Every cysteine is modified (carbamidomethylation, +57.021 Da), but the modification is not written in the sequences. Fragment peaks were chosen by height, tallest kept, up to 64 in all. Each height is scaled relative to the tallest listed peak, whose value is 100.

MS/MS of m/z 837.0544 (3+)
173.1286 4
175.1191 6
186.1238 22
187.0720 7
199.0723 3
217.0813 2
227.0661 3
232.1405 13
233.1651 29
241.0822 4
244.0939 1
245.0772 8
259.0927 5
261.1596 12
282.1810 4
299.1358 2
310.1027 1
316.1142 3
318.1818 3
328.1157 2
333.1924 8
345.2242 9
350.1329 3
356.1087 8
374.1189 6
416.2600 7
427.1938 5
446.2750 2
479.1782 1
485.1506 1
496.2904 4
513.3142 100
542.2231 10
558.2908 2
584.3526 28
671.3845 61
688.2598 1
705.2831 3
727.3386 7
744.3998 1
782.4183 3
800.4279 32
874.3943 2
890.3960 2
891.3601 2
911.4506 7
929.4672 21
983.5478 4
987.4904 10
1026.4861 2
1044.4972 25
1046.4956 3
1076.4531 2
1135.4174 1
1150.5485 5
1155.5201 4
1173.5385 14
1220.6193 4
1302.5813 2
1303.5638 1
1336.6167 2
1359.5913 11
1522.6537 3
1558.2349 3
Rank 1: IFGKPSNQDYGEEDEESAPALGR
Confidence: 0.99
PTMs: none
Monoisotopic mass: 2508.1405 Da
Explained intensity: 92%
Cleavages seen: 18 of 22
Peak assignments:
513.3142  y5
671.3845  y7
800.4279  y8
233.1651  a2
584.3526  y6
1044.4972  y10
186.1238  GK internal
929.4672  y9
1173.5385  y11
232.1405  y2
261.1596  b2
1359.5913  y13
987.4904  b9
542.2231  PSNQD internal
345.2242  y3
333.1924  FGK internal
245.0772  ED internal
356.1087  EED-18 internal
416.2600  y4
187.0720  GE internal
911.4506  y9-18
374.1189  EED internal
175.1191  y1
427.1938  PSNQ internal
259.0927  EE internal
1150.5485  b10
1155.5201  y11-18
496.2904  y5-17
241.0822  EE-18 internal
282.1810  PAL internal
705.2831  PSNQDY internal
782.4183  y8-18
227.0661  ED-18 internal
350.1329  YGE internal
316.1142  GEE internal
1522.6537  y14
199.0723  ES-18 internal
318.1818  b3
446.2750  b4
1336.6167  b12
1026.4861  y10-18
217.0813  ES internal
299.1358  PSN internal
1302.5813  y12
479.1782  YGEE internal
744.3998  b7
244.0939  QD internal

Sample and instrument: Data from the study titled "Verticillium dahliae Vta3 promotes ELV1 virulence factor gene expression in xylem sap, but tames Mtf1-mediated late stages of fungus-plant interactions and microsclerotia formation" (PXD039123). The sample was sourced from Verticillium dahliae JR2. Recorded for this sample: strain: JR2; material: mycelium; medium: potato dextrose medium; time: 5 days growth; extract: GFP-Trap pull-down eluate. Digestion was done with trypsin. Spectrometer: Q Exactive HF. Multiply charged fragments may be listed at their singly charged m/z, since the data were charge-deconvoluted.